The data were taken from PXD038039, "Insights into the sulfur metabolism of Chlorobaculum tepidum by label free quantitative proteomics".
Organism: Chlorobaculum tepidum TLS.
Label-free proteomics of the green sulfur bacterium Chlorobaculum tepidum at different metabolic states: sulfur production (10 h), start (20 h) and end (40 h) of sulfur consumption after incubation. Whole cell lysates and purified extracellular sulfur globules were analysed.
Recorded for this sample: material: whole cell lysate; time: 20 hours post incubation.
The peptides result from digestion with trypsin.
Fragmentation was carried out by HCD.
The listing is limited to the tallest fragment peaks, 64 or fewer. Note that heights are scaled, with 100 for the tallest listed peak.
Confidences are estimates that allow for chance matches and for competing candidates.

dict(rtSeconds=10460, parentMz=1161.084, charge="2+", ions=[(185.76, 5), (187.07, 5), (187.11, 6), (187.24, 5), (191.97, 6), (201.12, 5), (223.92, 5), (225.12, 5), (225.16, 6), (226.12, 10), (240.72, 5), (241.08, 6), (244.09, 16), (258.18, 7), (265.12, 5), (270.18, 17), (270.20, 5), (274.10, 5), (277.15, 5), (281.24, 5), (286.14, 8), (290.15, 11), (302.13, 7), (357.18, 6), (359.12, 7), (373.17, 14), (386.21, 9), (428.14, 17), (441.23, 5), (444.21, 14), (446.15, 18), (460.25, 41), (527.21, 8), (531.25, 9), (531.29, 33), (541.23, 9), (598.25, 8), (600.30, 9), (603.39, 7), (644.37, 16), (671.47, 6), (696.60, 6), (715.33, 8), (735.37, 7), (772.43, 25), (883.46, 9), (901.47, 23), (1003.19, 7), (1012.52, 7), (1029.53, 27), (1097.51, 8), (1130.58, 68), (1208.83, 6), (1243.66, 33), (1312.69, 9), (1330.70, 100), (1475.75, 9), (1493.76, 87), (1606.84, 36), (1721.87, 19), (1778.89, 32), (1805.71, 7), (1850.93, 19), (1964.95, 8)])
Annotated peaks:
y2: 290.15
y4: 460.25
y5: 531.29
y6: 644.37
y7: 772.43
y8: 901.47
y9: 1029.53
y10: 1130.58
y11: 1243.66
y12: 1330.70
y13: 1493.76
y14: 1606.84
y15: 1721.87
y16: 1778.89
y18: 1964.95
b3: 270.18
b7: 600.30
b8: 715.33
y3-NH3: 386.21
y8-H2O: 883.46
y12-H2O: 1312.69
y13-H2O: 1475.75
int(DA): 187.07
int(VS): 187.11
int(SL): 201.12
int(DAG): 244.09
int(SDA): 274.10
int(LY): 277.15
int(GDL): 286.14
int(VSD): 302.13
int(AGDL): 357.18
int(DAGD): 359.12
int(VSDA): 373.17
Interpretation: GLVSDAGDLYSLTQEQLAGLDR
Reliability: secure, 99%
Modified residues: none | Elemental formula: C99H161N27O37 | Theoretical neutral mass: 2320.1547 Da | Matched intensity: 75% | Cleavages seen: 16 of 21 | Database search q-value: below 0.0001 | Protein match: DNA ligase (ligA, Q8KF74)